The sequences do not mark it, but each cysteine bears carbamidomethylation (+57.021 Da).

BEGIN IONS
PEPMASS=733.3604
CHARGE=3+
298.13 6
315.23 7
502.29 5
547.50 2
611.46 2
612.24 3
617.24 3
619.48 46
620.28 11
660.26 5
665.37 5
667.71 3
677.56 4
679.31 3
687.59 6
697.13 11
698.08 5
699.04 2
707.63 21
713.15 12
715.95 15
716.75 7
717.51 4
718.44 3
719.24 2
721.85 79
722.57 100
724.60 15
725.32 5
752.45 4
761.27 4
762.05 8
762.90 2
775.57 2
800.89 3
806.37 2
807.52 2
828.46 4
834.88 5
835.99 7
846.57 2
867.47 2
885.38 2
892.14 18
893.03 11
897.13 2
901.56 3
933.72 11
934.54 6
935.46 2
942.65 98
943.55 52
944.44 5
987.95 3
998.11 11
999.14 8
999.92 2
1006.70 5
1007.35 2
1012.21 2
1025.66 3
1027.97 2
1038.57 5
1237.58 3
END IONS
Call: WQTNFEGLEQYTAKPMVR
Estimated probability: 99%
Modifications: none
Chemical formula: C99H148N26O29S
Monoisotopic mass: 2197.0626 Da
Intensity explained: 25%
Bonds covered: 8 of 17
Observed mass: 2197.059 Da
Matched peaks: 502.29 [y4] | 547.50 [y9²⁺] | 697.13 [y12²⁺ +GLE] | 834.88 [y14²⁺ +FE] | 892.14 [y15²⁺ +N] | 942.65 [y16²⁺ +T] | 1006.70 [y17²⁺ +Q] | 315.23 [b2 +WQ] | 806.37 [b6] | 617.24 [b10²⁺] | 933.72 [y16-H2O²⁺] | 298.13 [b2-NH3]

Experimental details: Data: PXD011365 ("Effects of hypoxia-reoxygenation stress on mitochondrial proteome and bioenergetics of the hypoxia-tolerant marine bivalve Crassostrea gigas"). Source organism: Magallana gigas. Recorded for this sample: material: gill mitochondria; extract: phosphoprotein-enriched mitochondrial proteins. The peptides come from proteins digested with trypsin. Fragments were measured at unit resolution, so match them within 0.5 m/z.